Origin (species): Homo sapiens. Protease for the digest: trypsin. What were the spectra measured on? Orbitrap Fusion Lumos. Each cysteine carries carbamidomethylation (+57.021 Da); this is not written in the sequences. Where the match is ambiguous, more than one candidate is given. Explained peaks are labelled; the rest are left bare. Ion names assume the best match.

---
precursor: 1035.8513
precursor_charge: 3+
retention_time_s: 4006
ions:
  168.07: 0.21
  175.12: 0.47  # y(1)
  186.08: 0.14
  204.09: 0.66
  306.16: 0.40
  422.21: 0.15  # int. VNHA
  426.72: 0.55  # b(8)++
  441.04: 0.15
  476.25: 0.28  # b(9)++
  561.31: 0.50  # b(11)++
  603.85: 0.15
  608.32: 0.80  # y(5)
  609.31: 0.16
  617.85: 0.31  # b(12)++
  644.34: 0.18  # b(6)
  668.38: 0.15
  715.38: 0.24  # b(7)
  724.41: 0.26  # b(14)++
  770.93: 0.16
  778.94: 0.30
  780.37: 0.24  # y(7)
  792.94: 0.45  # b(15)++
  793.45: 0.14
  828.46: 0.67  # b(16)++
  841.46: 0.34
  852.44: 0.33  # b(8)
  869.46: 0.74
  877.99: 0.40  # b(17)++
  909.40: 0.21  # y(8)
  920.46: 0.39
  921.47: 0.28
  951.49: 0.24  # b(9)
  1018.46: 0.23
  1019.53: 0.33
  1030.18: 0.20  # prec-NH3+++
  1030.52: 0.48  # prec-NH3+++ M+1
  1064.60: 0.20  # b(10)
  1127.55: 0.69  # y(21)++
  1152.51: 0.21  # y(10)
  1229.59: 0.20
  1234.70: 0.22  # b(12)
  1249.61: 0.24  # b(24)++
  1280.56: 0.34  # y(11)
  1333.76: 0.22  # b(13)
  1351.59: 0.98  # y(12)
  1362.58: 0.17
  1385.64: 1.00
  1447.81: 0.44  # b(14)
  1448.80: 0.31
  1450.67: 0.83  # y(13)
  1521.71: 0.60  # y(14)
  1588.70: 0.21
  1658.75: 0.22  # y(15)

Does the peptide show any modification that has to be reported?
No, none to report.

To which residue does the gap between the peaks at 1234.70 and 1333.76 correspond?
Difference 99.06, in line with valine (V) (residue mass 99.07).

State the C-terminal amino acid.
Arginine, i.e. R.

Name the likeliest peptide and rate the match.
RLSGTEAHVLGLVNHAVAQNEEGDAAYQR (near certain, 99%)